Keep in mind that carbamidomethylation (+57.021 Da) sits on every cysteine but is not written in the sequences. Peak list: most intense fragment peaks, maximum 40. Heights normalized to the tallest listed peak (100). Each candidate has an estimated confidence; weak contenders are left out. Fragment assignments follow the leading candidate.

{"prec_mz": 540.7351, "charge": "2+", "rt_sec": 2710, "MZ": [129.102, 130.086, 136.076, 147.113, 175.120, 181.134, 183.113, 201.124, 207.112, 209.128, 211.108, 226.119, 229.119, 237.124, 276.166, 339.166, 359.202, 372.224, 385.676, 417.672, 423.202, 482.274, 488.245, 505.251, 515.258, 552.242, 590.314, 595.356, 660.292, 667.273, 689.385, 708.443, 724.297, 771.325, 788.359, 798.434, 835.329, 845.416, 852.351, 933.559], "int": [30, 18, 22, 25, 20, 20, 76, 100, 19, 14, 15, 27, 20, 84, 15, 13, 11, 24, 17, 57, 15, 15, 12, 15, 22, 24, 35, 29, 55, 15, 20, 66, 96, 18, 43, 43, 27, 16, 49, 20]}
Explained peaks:
175.120	y1
201.124	a2
211.108	b2-H2O
229.119	b2
276.166	y2
339.166	b3-H2O
359.202	y3-CH4SO
417.672	y7-H2O^2
423.202	y3
488.245	y4-CH4SO
552.242	y4
660.292	y6-CH4SO
667.273	y5
724.297	y6
788.359	y7-CH4SO
835.329	y7-NH3
852.351	y7
Interpretation: EVQGDEM[Oxidation]TR
Match confidence: 99%
Modified residues: oxidation on M7; Calculated mass: 1079.4553 Da; Matched intensity: 46%; Measured neutral mass: 1079.456 Da; Termini: one end was not made by the enzyme; Residues the ladder does not order: E1-V2

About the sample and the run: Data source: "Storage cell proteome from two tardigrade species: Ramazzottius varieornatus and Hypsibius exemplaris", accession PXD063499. Species in the dataset: Ramazzottius varieornatus and Hypsibius exemplaris. Conditions of this sample: material: storage cells; treatment: starved 48 h. Proteolysis was carried out with trypsin. Precursors were fragmented using HCD; instrument: Orbitrap Exploris 480.